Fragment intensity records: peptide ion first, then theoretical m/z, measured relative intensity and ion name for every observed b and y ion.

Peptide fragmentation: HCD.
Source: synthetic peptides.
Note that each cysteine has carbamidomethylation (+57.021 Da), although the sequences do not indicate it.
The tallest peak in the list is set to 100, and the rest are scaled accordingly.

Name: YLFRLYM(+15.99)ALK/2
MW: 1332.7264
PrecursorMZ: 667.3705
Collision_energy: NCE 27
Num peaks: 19
147.113 93 y1+
260.197 41 y2+
277.155 24 b2+
331.234 23 y3+
478.269 12 y4+
502.257 62 b7++
529.297 13 y8++
537.776 87 b8++
580.324 31 b4+
585.839 8 y9++
594.318 9 b9++
641.333 9 y5+
693.408 9 b5+
754.417 12 y6+
856.472 25 b6+
1003.507 28 b7+
1057.586 18 y8+
1074.544 94 b8+
1187.628 100 b9+

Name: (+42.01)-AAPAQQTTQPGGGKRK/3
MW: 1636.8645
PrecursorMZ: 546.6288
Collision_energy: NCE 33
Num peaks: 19
147.113 17 y1+
185.092 14 b2+
273.180 5 y5++
282.145 7 b3+
350.217 62 y7++
515.294 13 y10++
545.352 7 y5+
579.323 13 y11++
602.373 19 y6+
609.299 8 b6+
643.352 18 y12++
678.871 29 y13++
699.426 100 y7+
727.397 50 y14++
762.916 7 y15++
827.485 10 y8+
928.532 6 y9+
1029.580 10 y10+
1157.639 4 y11+

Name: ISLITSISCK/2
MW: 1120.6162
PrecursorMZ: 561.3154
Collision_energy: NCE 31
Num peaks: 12
147.113 12 y1+
201.123 31 b2+
307.143 13 y2+
314.207 13 b3+
394.175 24 y3+
461.257 2 y8++
507.260 11 y4+
594.292 27 y5+
695.339 100 y6+
808.423 55 y7+
921.507 34 y8+
1008.539 48 y9+

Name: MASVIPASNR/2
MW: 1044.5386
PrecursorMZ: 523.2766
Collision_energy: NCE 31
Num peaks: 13
175.119 1 y1+
203.085 11 b2+
272.646 6 y5++
290.117 8 b3+
329.188 2 y6++
389.185 8 b4+
447.231 2 y4+
502.269 2 b5+
544.284 100 y5+
657.368 25 y6+
756.436 7 y7+
843.468 24 y8+
914.505 7 y9+